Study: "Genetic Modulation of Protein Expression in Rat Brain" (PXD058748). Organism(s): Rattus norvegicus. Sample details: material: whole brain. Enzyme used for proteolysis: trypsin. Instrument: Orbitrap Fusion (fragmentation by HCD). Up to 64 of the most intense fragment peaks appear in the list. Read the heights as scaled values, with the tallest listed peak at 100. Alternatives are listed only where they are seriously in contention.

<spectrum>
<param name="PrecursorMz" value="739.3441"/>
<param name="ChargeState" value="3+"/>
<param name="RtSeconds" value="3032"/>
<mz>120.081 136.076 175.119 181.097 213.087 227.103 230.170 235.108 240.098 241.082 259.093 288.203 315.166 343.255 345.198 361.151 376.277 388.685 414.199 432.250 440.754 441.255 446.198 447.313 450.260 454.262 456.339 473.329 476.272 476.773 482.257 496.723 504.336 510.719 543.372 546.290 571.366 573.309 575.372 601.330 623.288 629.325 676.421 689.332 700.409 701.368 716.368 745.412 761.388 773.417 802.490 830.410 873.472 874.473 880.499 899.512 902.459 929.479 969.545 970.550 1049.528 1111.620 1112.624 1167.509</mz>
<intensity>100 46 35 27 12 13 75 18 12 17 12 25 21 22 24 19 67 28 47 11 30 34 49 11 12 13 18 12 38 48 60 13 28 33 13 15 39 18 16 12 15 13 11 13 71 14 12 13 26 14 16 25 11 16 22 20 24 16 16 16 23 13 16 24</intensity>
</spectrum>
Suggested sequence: [+229.1629]-DHFM[+15.9949]DEFFEQVEEIR
Assignment confidence: 0.99
Formula: C96[13C]4H143N22[15N]O32S
Matched intensity: 37%
Bond coverage: 12 of 14
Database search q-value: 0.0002
Precursor neutral mass: 2215.010 Da
Order not shown by the fragments: Q10-V11
Ions assigned: 120.08 = immonium F, 175.12 = y1, 230.17 = intact tag, 288.20 = y2, 315.17 = b3²⁺, 345.20 = b1, 388.69 = b4²⁺, 446.20 = b5²⁺, 454.26 = a2, 482.26 = b2, 510.72 = b6²⁺, 546.29 = y4, 601.33 = a3, 629.33 = b3, 773.42 = y6, 902.46 = y7, 1049.53 = y8, 1167.51 = b7